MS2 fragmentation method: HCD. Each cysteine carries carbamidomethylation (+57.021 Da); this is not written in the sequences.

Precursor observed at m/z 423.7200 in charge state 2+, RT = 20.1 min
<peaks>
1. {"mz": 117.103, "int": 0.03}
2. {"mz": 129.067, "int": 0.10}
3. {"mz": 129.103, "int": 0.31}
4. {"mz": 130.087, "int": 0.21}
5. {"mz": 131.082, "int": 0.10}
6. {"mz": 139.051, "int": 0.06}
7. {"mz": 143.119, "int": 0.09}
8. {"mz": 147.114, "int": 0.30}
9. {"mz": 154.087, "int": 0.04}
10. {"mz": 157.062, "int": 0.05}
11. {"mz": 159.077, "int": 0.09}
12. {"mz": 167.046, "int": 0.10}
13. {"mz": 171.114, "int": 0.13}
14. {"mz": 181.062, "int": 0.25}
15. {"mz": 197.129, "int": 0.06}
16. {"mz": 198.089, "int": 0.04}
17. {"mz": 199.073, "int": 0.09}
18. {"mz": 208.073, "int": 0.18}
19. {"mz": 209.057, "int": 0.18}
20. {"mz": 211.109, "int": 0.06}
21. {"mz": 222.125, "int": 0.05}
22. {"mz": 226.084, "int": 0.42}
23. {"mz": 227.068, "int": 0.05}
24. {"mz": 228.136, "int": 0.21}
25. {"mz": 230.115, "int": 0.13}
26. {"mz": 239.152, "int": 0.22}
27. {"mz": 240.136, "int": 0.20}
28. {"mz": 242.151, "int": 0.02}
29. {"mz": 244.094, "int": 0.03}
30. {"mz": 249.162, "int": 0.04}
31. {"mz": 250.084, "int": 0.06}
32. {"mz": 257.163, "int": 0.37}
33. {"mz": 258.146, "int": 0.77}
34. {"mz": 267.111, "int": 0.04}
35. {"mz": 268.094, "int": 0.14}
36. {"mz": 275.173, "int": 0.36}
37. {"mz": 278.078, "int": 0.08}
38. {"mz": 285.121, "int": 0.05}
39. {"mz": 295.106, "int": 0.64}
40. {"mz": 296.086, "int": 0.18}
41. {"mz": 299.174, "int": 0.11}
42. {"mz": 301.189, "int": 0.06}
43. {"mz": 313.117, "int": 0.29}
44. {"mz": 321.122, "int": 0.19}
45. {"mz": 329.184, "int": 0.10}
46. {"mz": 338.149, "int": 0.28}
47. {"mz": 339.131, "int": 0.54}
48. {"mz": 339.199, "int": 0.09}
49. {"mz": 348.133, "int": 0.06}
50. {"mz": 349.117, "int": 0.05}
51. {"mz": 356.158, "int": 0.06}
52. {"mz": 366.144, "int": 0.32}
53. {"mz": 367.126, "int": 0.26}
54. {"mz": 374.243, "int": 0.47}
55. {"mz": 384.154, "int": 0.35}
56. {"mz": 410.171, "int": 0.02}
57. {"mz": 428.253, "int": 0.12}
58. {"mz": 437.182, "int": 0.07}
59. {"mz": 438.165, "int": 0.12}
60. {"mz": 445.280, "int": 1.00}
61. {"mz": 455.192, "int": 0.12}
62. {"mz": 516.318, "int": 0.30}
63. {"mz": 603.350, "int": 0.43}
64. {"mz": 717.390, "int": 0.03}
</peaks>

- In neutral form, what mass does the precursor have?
  Neutral mass: 845.425 Da; formula: (m/z − 1.00728) × 2.

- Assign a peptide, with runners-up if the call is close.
  1) ENSAAVQK	0.99

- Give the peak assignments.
  129.103 → y1-H2O
130.087 → y1-NH3
131.082 → int(SA-CO)
143.119 → int(AV-CO)
147.114 → y1
159.077 → int(SA)
171.114 → int(AV)
226.084 → b2-H2O
227.068 → b2-NH3
228.136 → int(VQ)
230.115 → int(SAA)
242.151 → int(AAV)
244.094 → b2
257.163 → y2-H2O
258.146 → y2-NH3
275.173 → y2
299.174 → int(AVQ)
313.117 → b3-H2O
329.184 → int(SAAV)
374.243 → y3
384.154 → b4-H2O
428.253 → y4-NH3
445.280 → y4
455.192 → b5-H2O
516.318 → y5
603.350 → y6
717.390 → y7

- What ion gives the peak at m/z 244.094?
  The annotation at m/z 244.094 is b2, which stands for the first 2 residues (EN), charge 1+.